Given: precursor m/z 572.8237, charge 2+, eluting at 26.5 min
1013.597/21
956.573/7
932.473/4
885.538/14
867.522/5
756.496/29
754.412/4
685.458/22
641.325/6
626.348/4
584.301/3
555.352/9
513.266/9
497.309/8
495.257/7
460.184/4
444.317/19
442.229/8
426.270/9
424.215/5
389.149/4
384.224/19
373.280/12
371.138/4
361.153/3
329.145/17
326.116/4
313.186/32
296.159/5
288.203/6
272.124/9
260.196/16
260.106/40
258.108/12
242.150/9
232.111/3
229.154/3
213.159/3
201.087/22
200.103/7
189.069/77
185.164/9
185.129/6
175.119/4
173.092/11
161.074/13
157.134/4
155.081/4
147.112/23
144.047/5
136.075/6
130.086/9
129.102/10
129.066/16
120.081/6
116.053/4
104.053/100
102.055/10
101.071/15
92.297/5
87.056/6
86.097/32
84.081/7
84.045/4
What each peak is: immonium E-H2O 84.045; immonium K-NH3 84.081; immonium L/I 86.097; immonium Q 101.071; immonium E 102.055; immonium M 104.053; internal GA 129.066; y1-H2O 129.102; y1-NH3 130.086; y1 147.112; internal AI-CO 157.134; a2 161.074; internal AE-CO 173.092; internal AI 185.129; b2 189.069; internal QA 200.103; internal AE 201.087; a3 232.111; internal IQ 242.150; internal GAE 258.108; b3 260.106; y2 260.196; internal AEA 272.124; internal AIQ 313.186; internal GAEA 329.145; a4 361.153; b4-H2O 371.138; y3 373.280; internal AIQA 384.224; b4 389.149; internal IQAL 426.270; internal EAIQ 442.229; y4 444.317; b5 460.184; y5-NH3 555.352; y6 685.458; y7 756.496; y8-H2O 867.522; y8 885.538; y9 956.573; y10 1013.597
Peptide call: MGAEAIQALLK (confidence 99%)
Monoisotopic mass: 1143.6322 Da | Cleavages seen: 9 of 10 | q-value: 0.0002 | Stretches of unproven order: I6-Q7

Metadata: Three runs acquired in data-dependent mode are present. Peptides were generated by digestion with trypsin. Dissociation method: HCD.